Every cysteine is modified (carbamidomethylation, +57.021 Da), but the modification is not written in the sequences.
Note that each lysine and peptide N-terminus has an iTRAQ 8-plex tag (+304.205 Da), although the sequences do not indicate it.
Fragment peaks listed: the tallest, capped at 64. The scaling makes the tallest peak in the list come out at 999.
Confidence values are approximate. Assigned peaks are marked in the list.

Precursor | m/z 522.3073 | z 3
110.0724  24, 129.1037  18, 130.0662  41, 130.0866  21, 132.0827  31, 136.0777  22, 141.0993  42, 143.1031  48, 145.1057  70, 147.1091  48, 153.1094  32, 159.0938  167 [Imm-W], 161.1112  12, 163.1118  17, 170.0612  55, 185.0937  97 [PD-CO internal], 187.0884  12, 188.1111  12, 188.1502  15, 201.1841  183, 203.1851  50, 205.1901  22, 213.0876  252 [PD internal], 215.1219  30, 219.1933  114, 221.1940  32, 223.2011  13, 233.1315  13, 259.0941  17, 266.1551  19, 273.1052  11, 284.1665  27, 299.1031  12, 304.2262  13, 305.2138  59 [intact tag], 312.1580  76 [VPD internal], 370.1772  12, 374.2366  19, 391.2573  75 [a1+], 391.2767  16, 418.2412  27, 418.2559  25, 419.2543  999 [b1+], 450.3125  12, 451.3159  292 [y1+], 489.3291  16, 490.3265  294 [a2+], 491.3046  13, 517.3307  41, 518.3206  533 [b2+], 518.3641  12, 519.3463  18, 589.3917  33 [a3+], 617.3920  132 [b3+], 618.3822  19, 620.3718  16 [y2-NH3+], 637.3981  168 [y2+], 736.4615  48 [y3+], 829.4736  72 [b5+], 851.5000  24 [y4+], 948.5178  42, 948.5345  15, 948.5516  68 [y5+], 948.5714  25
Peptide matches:
#1 NVVPDVWK	0.99
Formula: C59[13C]14H117N17[15N]2O18
Monoisotopic mass: 1563.9234 Da
Precursor mass error: -14.9 ppm
Intensity explained: 71%
Backbone bonds with an ion: 7 of 7
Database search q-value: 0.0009
Observed mass: 1563.900 Da

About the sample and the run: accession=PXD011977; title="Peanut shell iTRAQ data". Sample origin: Arachis hypogaea. Digestion was done with trypsin. The measurements were made on TripleTOF 5600.